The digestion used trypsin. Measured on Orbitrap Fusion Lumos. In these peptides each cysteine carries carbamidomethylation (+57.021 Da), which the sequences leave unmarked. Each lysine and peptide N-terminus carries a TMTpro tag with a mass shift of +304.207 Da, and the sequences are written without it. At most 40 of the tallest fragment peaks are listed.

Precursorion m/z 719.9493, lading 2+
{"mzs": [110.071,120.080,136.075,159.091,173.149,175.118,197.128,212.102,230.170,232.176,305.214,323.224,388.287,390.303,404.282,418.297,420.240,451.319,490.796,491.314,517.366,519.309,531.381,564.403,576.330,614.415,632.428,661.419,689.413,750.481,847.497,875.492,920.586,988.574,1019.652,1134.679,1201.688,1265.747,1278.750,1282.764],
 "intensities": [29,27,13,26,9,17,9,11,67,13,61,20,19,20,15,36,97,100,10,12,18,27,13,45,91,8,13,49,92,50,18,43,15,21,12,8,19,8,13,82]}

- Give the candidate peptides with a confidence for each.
  DVGIWLK
Match confidence: confident, 99%
Other candidates: -

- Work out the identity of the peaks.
  451.319 → y1
420.240 → b1
689.413 → b4
576.330 → b3
305.214 → intact tag
750.481 → y3
661.419 → a4
564.403 → y2
875.492 → b5
519.309 → b2
159.091 → immonium W
988.574 → b6
847.497 → a5
920.586 → y5
491.314 → a2
1019.652 → y6

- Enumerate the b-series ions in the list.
  b1, b2, b3, b4, b5 and b6.

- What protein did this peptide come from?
  LEM domain-containing protein 2 (Lemd2, Q6DVA0), residues 341 to 347.

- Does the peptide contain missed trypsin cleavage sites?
  None.